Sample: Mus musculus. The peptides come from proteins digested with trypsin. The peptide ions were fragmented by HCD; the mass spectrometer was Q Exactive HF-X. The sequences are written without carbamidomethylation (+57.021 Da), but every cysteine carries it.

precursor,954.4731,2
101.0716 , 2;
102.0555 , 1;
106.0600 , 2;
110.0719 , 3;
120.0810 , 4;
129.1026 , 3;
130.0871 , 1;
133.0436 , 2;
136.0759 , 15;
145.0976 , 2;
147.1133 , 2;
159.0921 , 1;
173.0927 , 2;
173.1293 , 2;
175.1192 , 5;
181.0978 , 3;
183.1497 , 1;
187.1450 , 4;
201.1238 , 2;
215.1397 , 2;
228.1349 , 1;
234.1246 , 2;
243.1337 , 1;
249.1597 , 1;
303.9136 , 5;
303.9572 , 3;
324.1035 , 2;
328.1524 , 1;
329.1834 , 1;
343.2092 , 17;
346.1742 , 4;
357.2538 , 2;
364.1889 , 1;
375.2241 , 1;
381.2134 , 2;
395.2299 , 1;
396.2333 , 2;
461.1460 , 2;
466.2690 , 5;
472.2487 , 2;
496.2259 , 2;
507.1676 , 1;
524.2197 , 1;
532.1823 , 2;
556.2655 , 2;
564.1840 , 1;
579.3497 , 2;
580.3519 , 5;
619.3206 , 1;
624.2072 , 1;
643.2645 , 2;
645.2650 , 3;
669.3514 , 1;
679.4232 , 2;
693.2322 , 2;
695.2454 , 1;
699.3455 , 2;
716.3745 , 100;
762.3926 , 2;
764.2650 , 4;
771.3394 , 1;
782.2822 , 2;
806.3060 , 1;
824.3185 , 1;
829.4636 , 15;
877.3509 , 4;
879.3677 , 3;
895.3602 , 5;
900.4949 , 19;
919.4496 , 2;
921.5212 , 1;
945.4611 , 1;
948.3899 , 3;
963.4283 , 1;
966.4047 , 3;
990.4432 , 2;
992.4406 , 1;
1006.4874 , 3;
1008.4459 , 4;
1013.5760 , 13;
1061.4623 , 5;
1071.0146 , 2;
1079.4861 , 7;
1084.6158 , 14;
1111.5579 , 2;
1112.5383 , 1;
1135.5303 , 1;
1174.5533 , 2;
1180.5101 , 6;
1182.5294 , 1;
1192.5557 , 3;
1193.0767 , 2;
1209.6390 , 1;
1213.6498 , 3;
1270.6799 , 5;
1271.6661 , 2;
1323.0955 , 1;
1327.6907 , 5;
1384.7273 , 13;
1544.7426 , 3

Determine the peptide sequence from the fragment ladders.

The precursor is at m/z 954.4731, its charge is 2+, and its neutral mass is 1906.932 Da.

y series, C-terminal residue first, counted from water plus a proton (19.018):
y1 175.1192: +156.1014 = R
y3 343.2092: +168.0900 = tentatively A + P, order unknown
y4 472.2487: +129.0395 = E
y5 619.3206: +147.0719 = F
y6 716.3745: +97.0539 = P
y7 829.4636: +113.0891 = L/I
y8 900.4949: +71.0313 = A
y9 1013.5760: +113.0811 = L/I
y10 1084.6158: +71.0398 = A
y11 1213.6498: +129.0340 = E
y12 1270.6799: +57.0301 = G
y13 1327.6907: +57.0108 = G
y14 1384.7273: +57.0366 = G
y15 1544.7426: +160.0153 = C(+57.02)
From the final y ion to the whole peptide (MH+): 363.20 = residues not identified by this step

b ladder, starting at 1.007 for a proton, read from the N-terminus:
b2 201.1238: +200.1165 = tentatively L/I + S, or T + V, order unknown
b3 364.1889: +163.0651 = Y
b4 524.2197: +160.0308 = C(+57.02)
b(n) 824.3185: +300.0988 = residues not identified by this step
b(n) 895.3602: +71.0417 = A
b(n) 1008.4459: +113.0857 = L/I
b(n) 1079.4861: +71.0402 = A
b(n) 1192.5557: +113.0696 = L/I

So far the sequence reads (200.1165 Da)YCGGGEALALPFE(168.0900 Da)R, with masses in place of the unread parts. I and L are not distinguished.

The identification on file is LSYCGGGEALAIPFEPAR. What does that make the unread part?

The gap of 200.1165 is LS, calculated 200.116.
The gap of 168.0900 is PA, calculated 168.090.
Its calculated mass is 1906.925 Da, and the precursor gives 1906.932.

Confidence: 0.99
Ions assigned: 175.1192 [y1+ +R], 343.2092 [y3+ +PA], 472.2487 [y4+ +E], 619.3206 [y5+ +F], 716.3745 [y6+ +P], 829.4636 [y7+ +I], 900.4949 [y8+ +A], 1013.5760 [y9+ +L], 1084.6158 [y10+ +A], 1213.6498 [y11+ +E], 1270.6799 [y12+ +G], 1327.6907 [y13+ +G], 1384.7273 [y14+ +G], 1544.7426 [y15+ +C], 201.1238 [b2+ +LS], 364.1889 [b3+ +Y], 524.2197 [b4+ +C], 824.3185 [b8+], 895.3602 [b9+ +A], 1008.4459 [b10+ +L], 1079.4861 [b11+ +A], 1192.5557 [b12+ +I], 699.3455 [y6-NH3+], 346.1742 [b3-H2O+], 806.3060 [b8-H2O+], 877.3509 [b9-H2O+], 990.4432 [b10-H2O+], 1061.4623 [b11-H2O+], 1174.5533 [b12-H2O+], 173.1293 [a2+], 496.2259 [a4+], 945.4611 [precursor-H2O++], 324.1035 [internal YC], 102.0555 [E immonium], 120.0810 [F immonium], 133.0436 [C(cam) immonium], 136.0759 [Y immonium]